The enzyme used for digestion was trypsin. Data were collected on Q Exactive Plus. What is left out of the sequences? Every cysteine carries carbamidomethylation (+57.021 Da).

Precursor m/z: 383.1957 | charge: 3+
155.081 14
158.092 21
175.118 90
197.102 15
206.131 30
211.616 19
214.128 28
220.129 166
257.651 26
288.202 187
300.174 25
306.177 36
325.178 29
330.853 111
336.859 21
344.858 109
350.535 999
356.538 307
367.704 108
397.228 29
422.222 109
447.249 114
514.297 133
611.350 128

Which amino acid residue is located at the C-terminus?
R, that is, arginine.

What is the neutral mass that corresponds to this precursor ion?
M = (m/z − 1.00728) × 3 = 1146.565 Da.

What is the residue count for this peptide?
9 amino acid residues.

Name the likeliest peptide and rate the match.
RGS(+79.97)RPPEIR [99%]

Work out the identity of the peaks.
158.092 y1-17; 175.118 y1; 197.102 b2-17; 214.128 b2; 220.129 b4-98^2; 257.651 y4^2; 288.202 y2; 306.177 y5^2; 350.535 p-98^3; 447.249 y8-98^2; 514.297 y4; 611.350 y5

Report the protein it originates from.
RAS guanyl-releasing protein 2 (RASGRP2, Q7LDG7), residues 585 to 593.

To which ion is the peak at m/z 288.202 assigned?
Peak m/z 288.202 -> y2: the last 2 residues (IR), charge 1+.